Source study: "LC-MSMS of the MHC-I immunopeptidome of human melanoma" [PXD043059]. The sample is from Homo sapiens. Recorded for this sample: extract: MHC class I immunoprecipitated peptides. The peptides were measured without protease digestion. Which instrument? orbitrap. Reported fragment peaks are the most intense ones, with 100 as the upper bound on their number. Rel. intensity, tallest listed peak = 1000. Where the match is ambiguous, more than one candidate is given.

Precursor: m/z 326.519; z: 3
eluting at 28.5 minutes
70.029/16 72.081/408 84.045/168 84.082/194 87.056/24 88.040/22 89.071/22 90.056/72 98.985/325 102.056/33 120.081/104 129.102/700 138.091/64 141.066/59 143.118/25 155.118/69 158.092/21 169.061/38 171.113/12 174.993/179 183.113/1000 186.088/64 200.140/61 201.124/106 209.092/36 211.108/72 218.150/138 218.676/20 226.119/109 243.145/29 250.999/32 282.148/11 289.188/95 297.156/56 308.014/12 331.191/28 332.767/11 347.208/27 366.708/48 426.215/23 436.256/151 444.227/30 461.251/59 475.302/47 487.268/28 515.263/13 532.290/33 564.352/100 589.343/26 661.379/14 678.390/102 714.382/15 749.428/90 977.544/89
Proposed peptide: EVANKFAKA
Match probability: 0.99
Modifications: none
Molecular formula: C44H72N12O13
Calculated monoisotopic mass: 976.5342 Da
Bond coverage: 7 of 8
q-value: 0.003
From protein: Nucleolar and coiled-body phosphoprotein 1 (NOLC1, Q14978)
Position in protein: 29-37
Species: Homo sapiens
Measured neutral mass: 976.535 Da
Fragment ions: 72.081: Imm-V, 84.045: Imm-E-18, 84.082: Imm-K-17, 87.056: Imm-N, 90.056: y1, 102.056: a1, 120.081: Imm-F, 200.140: y2-18, 201.124: a2, 211.108: b2-18, 218.150: y2, 282.148: b3-18, 289.188: y3, 331.191: y6-17^2, 347.208: int. KFA, 366.708: y7-17^2, 436.256: y4, 461.251: int. ANKF, 475.302: int. KFAK, 564.352: y5, 678.390: y6, 749.428: y7, 977.544: precursor